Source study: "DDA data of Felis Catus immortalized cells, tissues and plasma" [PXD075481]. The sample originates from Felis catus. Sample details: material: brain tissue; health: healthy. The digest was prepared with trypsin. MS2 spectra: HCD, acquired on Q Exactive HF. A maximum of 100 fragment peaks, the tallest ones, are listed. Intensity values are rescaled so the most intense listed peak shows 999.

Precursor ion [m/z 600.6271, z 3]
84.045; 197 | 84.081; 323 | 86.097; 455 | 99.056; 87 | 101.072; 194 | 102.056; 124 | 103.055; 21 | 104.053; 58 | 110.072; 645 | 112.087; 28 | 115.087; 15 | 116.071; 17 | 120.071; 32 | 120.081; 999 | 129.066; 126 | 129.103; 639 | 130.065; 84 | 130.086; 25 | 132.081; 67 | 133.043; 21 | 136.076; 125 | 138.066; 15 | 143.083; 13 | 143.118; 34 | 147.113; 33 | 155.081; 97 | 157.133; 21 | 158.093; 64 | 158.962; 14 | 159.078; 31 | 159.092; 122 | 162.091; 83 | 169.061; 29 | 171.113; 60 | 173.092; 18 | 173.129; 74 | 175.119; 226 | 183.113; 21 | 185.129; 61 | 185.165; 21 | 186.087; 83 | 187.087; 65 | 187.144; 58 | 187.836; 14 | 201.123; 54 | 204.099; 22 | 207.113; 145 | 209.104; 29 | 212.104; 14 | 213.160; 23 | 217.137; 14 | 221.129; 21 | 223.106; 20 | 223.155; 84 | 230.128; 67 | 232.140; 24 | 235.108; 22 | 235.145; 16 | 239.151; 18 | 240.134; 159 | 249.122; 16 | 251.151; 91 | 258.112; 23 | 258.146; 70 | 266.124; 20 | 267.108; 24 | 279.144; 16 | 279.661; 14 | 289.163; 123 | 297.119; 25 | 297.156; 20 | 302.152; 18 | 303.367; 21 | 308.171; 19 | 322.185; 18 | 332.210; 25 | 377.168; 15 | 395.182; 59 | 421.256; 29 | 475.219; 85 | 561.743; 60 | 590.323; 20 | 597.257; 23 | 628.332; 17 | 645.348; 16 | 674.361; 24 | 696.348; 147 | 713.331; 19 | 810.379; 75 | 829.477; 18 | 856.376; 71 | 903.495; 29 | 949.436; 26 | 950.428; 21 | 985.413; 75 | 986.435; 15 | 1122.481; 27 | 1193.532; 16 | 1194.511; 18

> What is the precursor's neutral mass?
The value is 1798.859 Da, the product of (m/z − 1.00728) and 3.

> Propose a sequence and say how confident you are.
* AWHLVAHEC(+57.02)PNYFR (confidence 99%)

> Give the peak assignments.
imm(F) 120.081, imm(H) 110.072, imm(L/I) 86.097, y1 175.119, imm(E-H2O) 84.045, y5 696.348, imm(Y) 136.076, imm(E) 102.056, imm(W) 159.092, internal HL 251.151, internal HL-CO 223.155, y7 985.413, y6 856.376, a2 230.128, y1-NH3 158.093, internal VA 171.113, y8²⁺ 561.743, b3 395.182, internal VA-CO 143.118, internal HLVA 421.256, internal AH 209.104, imm(R-NH3) 112.087, y8 1122.481, internal HE 267.108, internal LV 213.160, y9²⁺ 597.257, internal LV-CO 185.165, imm(C(cam)) 133.043, internal VAH 308.171, y2 322.185, y9 1193.532, b3-H2O 377.168, internal PN 212.104

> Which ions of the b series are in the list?
b3.

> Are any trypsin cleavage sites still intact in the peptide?
No missed sites.